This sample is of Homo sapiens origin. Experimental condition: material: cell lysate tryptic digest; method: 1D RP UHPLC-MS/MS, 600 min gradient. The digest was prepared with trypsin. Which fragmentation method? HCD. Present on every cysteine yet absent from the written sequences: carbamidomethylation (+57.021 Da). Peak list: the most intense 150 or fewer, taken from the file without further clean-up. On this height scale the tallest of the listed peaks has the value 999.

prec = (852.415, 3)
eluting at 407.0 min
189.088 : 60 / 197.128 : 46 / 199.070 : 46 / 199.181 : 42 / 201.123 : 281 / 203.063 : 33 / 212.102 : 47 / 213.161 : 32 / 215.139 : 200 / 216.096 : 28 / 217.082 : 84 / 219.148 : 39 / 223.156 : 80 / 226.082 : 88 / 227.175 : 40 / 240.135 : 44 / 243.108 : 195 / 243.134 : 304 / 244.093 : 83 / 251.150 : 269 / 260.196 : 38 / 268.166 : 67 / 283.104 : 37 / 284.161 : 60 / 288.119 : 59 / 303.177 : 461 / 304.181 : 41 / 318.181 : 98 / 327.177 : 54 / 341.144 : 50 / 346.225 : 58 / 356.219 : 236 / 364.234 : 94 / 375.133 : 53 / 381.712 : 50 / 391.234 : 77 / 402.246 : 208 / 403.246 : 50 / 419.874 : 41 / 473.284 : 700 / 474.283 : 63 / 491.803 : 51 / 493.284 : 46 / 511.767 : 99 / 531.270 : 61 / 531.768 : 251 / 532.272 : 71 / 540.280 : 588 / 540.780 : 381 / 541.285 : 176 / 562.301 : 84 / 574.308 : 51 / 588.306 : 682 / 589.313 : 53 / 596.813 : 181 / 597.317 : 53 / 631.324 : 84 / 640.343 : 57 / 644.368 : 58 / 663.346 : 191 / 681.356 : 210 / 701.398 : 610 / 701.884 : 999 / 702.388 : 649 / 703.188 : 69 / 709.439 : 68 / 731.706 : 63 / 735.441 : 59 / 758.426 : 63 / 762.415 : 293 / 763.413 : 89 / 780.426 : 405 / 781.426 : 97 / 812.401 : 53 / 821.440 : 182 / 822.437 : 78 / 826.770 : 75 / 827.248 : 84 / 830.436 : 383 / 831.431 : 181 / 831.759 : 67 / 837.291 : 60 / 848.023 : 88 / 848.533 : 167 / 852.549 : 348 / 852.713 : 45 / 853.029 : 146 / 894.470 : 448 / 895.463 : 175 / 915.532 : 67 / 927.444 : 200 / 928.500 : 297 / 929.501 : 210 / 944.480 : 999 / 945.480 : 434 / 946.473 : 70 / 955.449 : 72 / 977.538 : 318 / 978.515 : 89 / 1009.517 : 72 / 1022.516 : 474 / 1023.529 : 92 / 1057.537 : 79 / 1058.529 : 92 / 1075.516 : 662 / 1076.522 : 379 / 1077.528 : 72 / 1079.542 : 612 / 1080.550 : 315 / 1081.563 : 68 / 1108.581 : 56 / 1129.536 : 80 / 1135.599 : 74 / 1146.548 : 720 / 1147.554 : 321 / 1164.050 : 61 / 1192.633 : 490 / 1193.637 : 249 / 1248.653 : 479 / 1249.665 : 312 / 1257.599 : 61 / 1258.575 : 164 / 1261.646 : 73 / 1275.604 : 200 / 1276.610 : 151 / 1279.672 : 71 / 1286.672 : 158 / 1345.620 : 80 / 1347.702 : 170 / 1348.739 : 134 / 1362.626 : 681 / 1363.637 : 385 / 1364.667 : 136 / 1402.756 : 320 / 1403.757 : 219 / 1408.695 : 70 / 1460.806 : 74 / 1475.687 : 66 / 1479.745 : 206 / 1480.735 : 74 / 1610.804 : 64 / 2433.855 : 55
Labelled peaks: 303.177 -> y2 +QR, 402.246 -> y3 +V, 473.284 -> y4 +A, 588.306 -> y5 +D, 701.398 -> y6 +L, 830.436 -> y7 +E, 944.480 -> y8 +N, 1075.516 -> y9 +M, 1146.548 -> y10 +A, 1275.604 -> y11 +E, 1362.626 -> y12 +S, 1475.687 -> y13 +L, 251.150 -> b2 +HL, 364.234 -> b3 +L, 493.284 -> b4 +E, 681.356 -> b6 +ST, 780.426 -> b7 +V, 894.470 -> b8 +N, 1022.516 -> b9 +Q, 511.767 -> b9^2, 1079.542 -> b10 +G, 540.280 -> b10^2, 1192.633 -> b11 +L, 596.813 -> b11^2, 1279.672 -> b12 +S, 640.343 -> b12^2, 1408.695 -> b13 +E, 1479.745 -> b14 +A, 1610.804 -> b15 +M, 927.444 -> b17^2 +NE, 1129.536 -> y10-NH3, 1257.599 -> y11-H2O, 1258.575 -> y11-NH3, 1345.620 -> y12-NH3, 346.225 -> b3-H2O, 562.301 -> b5-H2O, 663.346 -> b6-H2O, 762.415 -> b7-H2O, 381.712 -> b7-H2O^2, 531.270 -> b10-H2O^2, 531.768 -> b10-NH3^2, 1261.646 -> b12-H2O, 631.324 -> b12-H2O^2, 223.156 -> a2, 189.088 -> ST internal, 199.070 -> ES-H2O internal, 199.181 -> LL-CO internal, 201.123 -> TV internal, 215.139 -> LE-CO internal, 216.096 -> NE-CO internal, 217.082 -> ES internal, 226.082 -> NE-H2O internal, 227.175 -> LL internal, 243.108 -> NQ internal, 243.134 -> LE internal, 244.093 -> NE internal, 288.119 -> SEA internal, 356.219 -> LLE internal, 375.133 -> MNE internal, 304.181 -> y2 M+1, 403.246 -> y3 M+1, 474.283 -> y4 M+1, 532.272 -> b10-NH3^2 M+1, 540.780 -> b10^2 M+1, 541.285 -> b10^2 M+2, 589.313 -> y5 M+1, 597.317 -> b11^2 M+1, 763.413 -> b7-H2O M+1, 781.426 -> b7 M+1, 945.480 -> y8 M+1, 1023.529 -> b9 M+1, 1076.522 -> y9 M+1, 1077.528 -> y9 M+2, 1080.550 -> b10 M+1, 1147.554 -> y10 M+1, 1193.637 -> b11 M+1, 1276.610 -> y11 M+1, 1363.637 -> y12 M+1
Call: HLLESTVNQGLSEAMNELDAVQR via the M+1 peak - 90%
Formula: C106H176N32O39S
Calculated mass: 2553.2493 Da
Bond coverage: 19 of 22
Protein's organism: Homo sapiens
Observed mass: 2554.223 Da (M+1 peak)
Order not shown by the fragments: H1-L2, S5-T6, Q22-R23